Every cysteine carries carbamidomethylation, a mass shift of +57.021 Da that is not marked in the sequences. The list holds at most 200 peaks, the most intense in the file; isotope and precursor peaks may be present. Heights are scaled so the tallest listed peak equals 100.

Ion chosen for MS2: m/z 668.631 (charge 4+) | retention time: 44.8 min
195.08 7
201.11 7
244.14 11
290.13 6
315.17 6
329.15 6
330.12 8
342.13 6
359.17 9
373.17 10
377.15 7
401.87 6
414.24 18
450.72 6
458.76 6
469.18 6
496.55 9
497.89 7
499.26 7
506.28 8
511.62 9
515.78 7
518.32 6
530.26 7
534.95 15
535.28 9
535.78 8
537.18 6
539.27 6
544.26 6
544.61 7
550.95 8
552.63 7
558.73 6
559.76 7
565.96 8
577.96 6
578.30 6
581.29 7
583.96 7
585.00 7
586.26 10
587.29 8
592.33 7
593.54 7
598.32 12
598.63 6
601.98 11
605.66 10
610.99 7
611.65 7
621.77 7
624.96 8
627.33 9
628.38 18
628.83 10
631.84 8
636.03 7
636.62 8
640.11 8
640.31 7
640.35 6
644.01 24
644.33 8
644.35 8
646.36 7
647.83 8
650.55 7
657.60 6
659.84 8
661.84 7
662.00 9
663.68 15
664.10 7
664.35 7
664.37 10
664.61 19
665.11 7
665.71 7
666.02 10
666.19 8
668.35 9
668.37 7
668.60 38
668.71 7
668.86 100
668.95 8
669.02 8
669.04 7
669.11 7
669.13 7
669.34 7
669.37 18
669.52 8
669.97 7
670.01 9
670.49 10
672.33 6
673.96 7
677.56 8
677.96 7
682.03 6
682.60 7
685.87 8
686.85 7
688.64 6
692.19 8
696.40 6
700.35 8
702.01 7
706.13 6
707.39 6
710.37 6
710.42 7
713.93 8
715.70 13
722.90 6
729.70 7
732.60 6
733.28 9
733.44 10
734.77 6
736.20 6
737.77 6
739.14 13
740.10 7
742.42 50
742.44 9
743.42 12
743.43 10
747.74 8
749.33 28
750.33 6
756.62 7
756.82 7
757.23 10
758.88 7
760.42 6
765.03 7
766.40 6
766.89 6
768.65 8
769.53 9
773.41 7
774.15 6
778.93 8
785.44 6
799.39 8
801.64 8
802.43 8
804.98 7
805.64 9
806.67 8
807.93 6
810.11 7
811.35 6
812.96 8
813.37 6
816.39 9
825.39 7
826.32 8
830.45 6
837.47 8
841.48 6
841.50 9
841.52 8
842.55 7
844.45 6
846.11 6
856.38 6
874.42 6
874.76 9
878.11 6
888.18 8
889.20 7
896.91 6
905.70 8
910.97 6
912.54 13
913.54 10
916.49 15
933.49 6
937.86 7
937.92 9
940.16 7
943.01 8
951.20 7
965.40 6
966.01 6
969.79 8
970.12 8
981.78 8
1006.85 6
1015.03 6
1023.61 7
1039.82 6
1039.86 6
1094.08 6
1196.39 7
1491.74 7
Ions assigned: 244.14: y2; 315.17: y3; 414.24: y4; 469.18: b5-H2O; 586.26: b6; 628.38: y6; 644.01: b19+++; 722.90: b14++; 742.42: y7; 749.33: b7; 750.33: b7 isotope; 766.40: b15++; 812.96: y16++; 841.50: y8; 844.45: b8-H2O; 905.70: y18++; 912.54: y9; 1023.61: y10-H2O
Sequence: DGDKAVYLGKGVLKSVEAVNTIVAPK
Confidence: 99%
Molecular formula: C120H203N31O37 | Explained intensity: 14% | Backbone bonds with an ion: 13 of 25 | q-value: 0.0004 | Protein match: phosphopyruvate hydratase (eno02, Q9LEK7) | Observed mass: 2670.495 Da

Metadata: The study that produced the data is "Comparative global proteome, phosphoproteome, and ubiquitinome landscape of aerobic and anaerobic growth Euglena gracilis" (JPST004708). The analysed material came from Euglena gracilis. Sample details: strain: NIES-48; material: cells; treatment: aerobic; medium: nitrogen-free modified Cramer-Myers medium pH 3.5; extract: K-epsilon-GG ubiquitin remnant peptide enrichment; method: timsTOF HT, 60 min gradient, DDA. Digestion protease: trypsin. MS2 resolution: low (0.5 m/z tolerance).